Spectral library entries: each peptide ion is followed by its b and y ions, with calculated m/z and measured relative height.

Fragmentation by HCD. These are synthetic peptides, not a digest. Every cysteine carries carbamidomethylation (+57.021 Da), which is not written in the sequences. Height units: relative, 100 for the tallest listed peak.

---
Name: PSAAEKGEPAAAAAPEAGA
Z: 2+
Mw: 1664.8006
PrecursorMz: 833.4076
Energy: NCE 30
peaks:
  - {moz: 147.0764, int: 2, label: "y2"}
  - {moz: 185.0921, int: 2, label: "b2"}
  - {moz: 218.1135, int: 4, label: "y3"}
  - {moz: 256.1292, int: 3, label: "b3"}
  - {moz: 327.1663, int: 3, label: "b4"}
  - {moz: 347.1561, int: 3, label: "y4"}
  - {moz: 444.2089, int: 100, label: "y5"}
  - {moz: 456.2089, int: 4, label: "b5"}
  - {moz: 469.7325, int: 1, label: "b10++"}
  - {moz: 505.2511, int: 6, label: "b11++"}
  - {moz: 515.2460, int: 18, label: "y6"}
  - {moz: 540.7697, int: 20, label: "b12++"}
  - {moz: 576.2882, int: 27, label: "b13++"}
  - {moz: 584.3038, int: 5, label: "b6"}
  - {moz: 586.2831, int: 2, label: "y7"}
  - {moz: 611.8068, int: 18, label: "b14++"}
  - {moz: 641.3253, int: 2, label: "b7"}
  - {moz: 657.3203, int: 2, label: "y8"}
  - {moz: 660.3331, int: 1, label: "b15++"}
  - {moz: 724.8544, int: 5, label: "b16++"}
  - {moz: 728.3574, int: 2, label: "y9"}
  - {moz: 760.3730, int: 3, label: "b17++"}
  - {moz: 770.3679, int: 19, label: "b8"}
  - {moz: 788.8837, int: 1, label: "b18++"}
  - {moz: 896.4472, int: 7, label: "y11"}
  - {moz: 938.4578, int: 5, label: "b10"}
  - {moz: 1009.4949, int: 8, label: "b11"}
  - {moz: 1080.5320, int: 10, label: "b12"}
  - {moz: 1151.5691, int: 16, label: "b13"}
  - {moz: 1210.6062, int: 1, label: "y14"}
  - {moz: 1222.6062, int: 64, label: "b14"}

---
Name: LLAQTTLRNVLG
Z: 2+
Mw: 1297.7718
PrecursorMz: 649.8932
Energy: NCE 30
peaks:
  - {moz: 189.1234, int: 30, label: "y2"}
  - {moz: 227.1754, int: 100, label: "b2"}
  - {moz: 298.2125, int: 25, label: "b3"}
  - {moz: 426.2711, int: 8, label: "b4"}
  - {moz: 449.2794, int: 10, label: "b8++"}
  - {moz: 501.2906, int: 2, label: "y9++"}
  - {moz: 506.3009, int: 52, label: "b9++"}
  - {moz: 527.3188, int: 5, label: "b5"}
  - {moz: 536.8091, int: 2, label: "y10++"}
  - {moz: 555.8351, int: 27, label: "b10++"}
  - {moz: 558.3358, int: 16, label: "y5"}
  - {moz: 593.3511, int: 7, label: "y11++"}
  - {moz: 612.3771, int: 3, label: "b11++"}
  - {moz: 628.3665, int: 4, label: "b6"}
  - {moz: 671.4199, int: 17, label: "y6"}
  - {moz: 772.4676, int: 35, label: "y7"}
  - {moz: 873.5153, int: 73, label: "y8"}
  - {moz: 897.5516, int: 8, label: "b8"}
  - {moz: 1001.5738, int: 37, label: "y9"}
  - {moz: 1011.5945, int: 27, label: "b9"}
  - {moz: 1072.6110, int: 86, label: "y10"}
  - {moz: 1110.6630, int: 27, label: "b10"}
  - {moz: 1185.6949, int: 6, label: "y11"}

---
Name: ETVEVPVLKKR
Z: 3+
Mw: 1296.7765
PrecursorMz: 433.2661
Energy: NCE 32
peaks:
  - {moz: 175.1190, int: 13, label: "y1"}
  - {moz: 231.0975, int: 2, label: "b2"}
  - {moz: 272.7001, int: 2, label: "y4++"}
  - {moz: 303.2139, int: 4, label: "y2"}
  - {moz: 322.2343, int: 3, label: "y5++"}
  - {moz: 330.1660, int: 3, label: "b3"}
  - {moz: 370.7607, int: 100, label: "y6++"}
  - {moz: 420.2949, int: 16, label: "y7++"}
  - {moz: 431.3089, int: 8, label: "y3"}
  - {moz: 484.8162, int: 11, label: "y8++"}
  - {moz: 534.3504, int: 4, label: "y9++"}
  - {moz: 544.3929, int: 25, label: "y4"}
  - {moz: 643.4614, int: 11, label: "y5"}
  - {moz: 740.5141, int: 53, label: "y6"}
  - {moz: 839.5825, int: 4, label: "y7"}
  - {moz: 968.6251, int: 2, label: "y8"}

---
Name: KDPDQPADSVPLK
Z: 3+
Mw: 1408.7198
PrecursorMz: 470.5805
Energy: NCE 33
peaks:
  - {moz: 147.1128, int: 24, label: "y1"}
  - {moz: 228.6081, int: 1, label: "b4++"}
  - {moz: 244.1292, int: 14, label: "b2"}
  - {moz: 260.1969, int: 8, label: "y2"}
  - {moz: 292.6374, int: 8, label: "b5++"}
  - {moz: 341.1819, int: 2, label: "b3"}
  - {moz: 357.2496, int: 100, label: "y3"}
  - {moz: 413.7371, int: 31, label: "y8++"}
  - {moz: 456.2089, int: 26, label: "b4"}
  - {moz: 456.3181, int: 5, label: "y4"}
  - {moz: 477.7664, int: 2, label: "y9++"}
  - {moz: 543.3501, int: 13, label: "y5"}
  - {moz: 584.2675, int: 71, label: "b5"}
  - {moz: 658.3770, int: 49, label: "y6"}
  - {moz: 729.4141, int: 23, label: "y7"}
  - {moz: 826.4669, int: 17, label: "y8"}

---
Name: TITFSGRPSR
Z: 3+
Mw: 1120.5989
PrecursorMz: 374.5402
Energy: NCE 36
peaks:
  - {moz: 175.1190, int: 41, label: "y1"}
  - {moz: 215.1390, int: 15, label: "b2"}
  - {moz: 258.1561, int: 3, label: "y4++"}
  - {moz: 262.1510, int: 3, label: "y2"}
  - {moz: 286.6668, int: 8, label: "y5++"}
  - {moz: 330.1828, int: 22, label: "y6++"}
  - {moz: 359.2037, int: 56, label: "y3"}
  - {moz: 403.7170, int: 36, label: "y7++"}
  - {moz: 454.2408, int: 100, label: "y8++"}
  - {moz: 510.7829, int: 5, label: "y9++"}
  - {moz: 550.2871, int: 2, label: "b5"}
  - {moz: 572.3263, int: 2, label: "y5"}
  - {moz: 659.3583, int: 12, label: "y6"}

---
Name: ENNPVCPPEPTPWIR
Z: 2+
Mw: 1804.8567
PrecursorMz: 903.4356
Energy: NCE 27
peaks:
  - {moz: 175.1190, int: 4, label: "y1"}
  - {moz: 244.0928, int: 6, label: "b2"}
  - {moz: 288.2030, int: 1, label: "y2"}
  - {moz: 358.1357, int: 8, label: "b3"}
  - {moz: 455.1885, int: 3, label: "b4"}
  - {moz: 546.7955, int: 14, label: "y9++"}
  - {moz: 554.2569, int: 9, label: "b5"}
  - {moz: 571.3351, int: 6, label: "y4"}
  - {moz: 626.8108, int: 6, label: "y10++"}
  - {moz: 714.2875, int: 20, label: "b6"}
  - {moz: 724.8714, int: 14, label: "y12++"}
  - {moz: 769.4355, int: 14, label: "y6"}
  - {moz: 781.8928, int: 4, label: "y13++"}
  - {moz: 898.4781, int: 1, label: "y7"}
  - {moz: 995.5309, int: 8, label: "y8"}
  - {moz: 1037.4357, int: 2, label: "b9"}
  - {moz: 1092.5836, int: 100, label: "y9"}
  - {moz: 1252.6143, int: 19, label: "y10"}
  - {moz: 1351.6827, int: 1, label: "y11"}
  - {moz: 1448.7355, int: 5, label: "y12"}

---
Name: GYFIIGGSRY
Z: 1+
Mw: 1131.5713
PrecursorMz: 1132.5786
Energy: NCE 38
peaks:
  - {moz: 221.0921, int: 32, label: "b2"}
  - {moz: 338.1823, int: 2, label: "y2"}
  - {moz: 368.1605, int: 100, label: "b3"}
  - {moz: 481.2445, int: 17, label: "b4"}
  - {moz: 482.2358, int: 2, label: "y4"}
  - {moz: 539.2573, int: 5, label: "y5"}
  - {moz: 594.3286, int: 2, label: "b5"}
  - {moz: 652.3413, int: 4, label: "y6"}
  - {moz: 765.4254, int: 2, label: "y7"}
  - {moz: 912.4938, int: 2, label: "y8"}
  - {moz: 951.5047, int: 6, label: "b9"}

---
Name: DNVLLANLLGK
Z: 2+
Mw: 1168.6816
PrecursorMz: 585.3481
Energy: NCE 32
peaks:
  - {moz: 147.1128, int: 2, label: "y1"}
  - {moz: 204.1343, int: 12, label: "y2"}
  - {moz: 230.0771, int: 100, label: "b2"}
  - {moz: 317.2183, int: 10, label: "y3"}
  - {moz: 329.1456, int: 40, label: "b3"}
  - {moz: 430.3024, int: 5, label: "y4"}
  - {moz: 442.2296, int: 7, label: "b4"}
  - {moz: 544.3453, int: 7, label: "y5"}
  - {moz: 555.3137, int: 2, label: "b5"}
  - {moz: 615.3824, int: 26, label: "y6"}
  - {moz: 728.4665, int: 34, label: "y7"}
  - {moz: 841.5505, int: 30, label: "y8"}
  - {moz: 940.6190, int: 5, label: "y9"}

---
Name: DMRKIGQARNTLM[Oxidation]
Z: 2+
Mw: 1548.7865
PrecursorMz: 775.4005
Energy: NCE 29
peaks:
  - {moz: 403.1758, int: 6, label: "b3"}
  - {moz: 692.8775, int: 12, label: "b12++"}
  - {moz: 701.3763, int: 3, label: "b6"}
  - {moz: 717.8870, int: 100, label: "y12++"}

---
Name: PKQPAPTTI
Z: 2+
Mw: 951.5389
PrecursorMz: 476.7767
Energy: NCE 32
peaks:
  - {moz: 132.1019, int: 65, label: "y1"}
  - {moz: 226.1550, int: 59, label: "b2"}
  - {moz: 233.1496, int: 100, label: "y2"}
  - {moz: 261.6554, int: 6, label: "b5++"}
  - {moz: 310.1818, int: 6, label: "b6++"}
  - {moz: 334.1973, int: 7, label: "y3"}
  - {moz: 354.2136, int: 73, label: "b3"}
  - {moz: 360.7056, int: 9, label: "b7++"}
  - {moz: 411.2294, int: 14, label: "b8++"}
  - {moz: 431.2500, int: 46, label: "y4"}
  - {moz: 451.2664, int: 13, label: "b4"}
  - {moz: 502.2871, int: 7, label: "y5"}
  - {moz: 522.3035, int: 55, label: "b5"}
  - {moz: 599.3399, int: 16, label: "y6"}
  - {moz: 619.3562, int: 8, label: "b6"}
  - {moz: 720.4039, int: 30, label: "b7"}
  - {moz: 727.3985, int: 8, label: "y7"}
  - {moz: 821.4516, int: 26, label: "b8"}
  - {moz: 855.4935, int: 14, label: "y8"}

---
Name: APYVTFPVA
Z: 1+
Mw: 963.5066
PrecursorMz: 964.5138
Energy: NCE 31
peaks:
  - {moz: 169.0972, int: 29, label: "b2"}
  - {moz: 189.1234, int: 5, label: "y2"}
  - {moz: 286.1761, int: 100, label: "y3"}
  - {moz: 332.1605, int: 79, label: "b3"}
  - {moz: 431.2289, int: 51, label: "b4"}
  - {moz: 433.2445, int: 42, label: "y4"}
  - {moz: 532.2766, int: 45, label: "b5"}
  - {moz: 679.3450, int: 39, label: "b6"}
  - {moz: 776.3978, int: 4, label: "b7"}
  - {moz: 875.4662, int: 4, label: "b8"}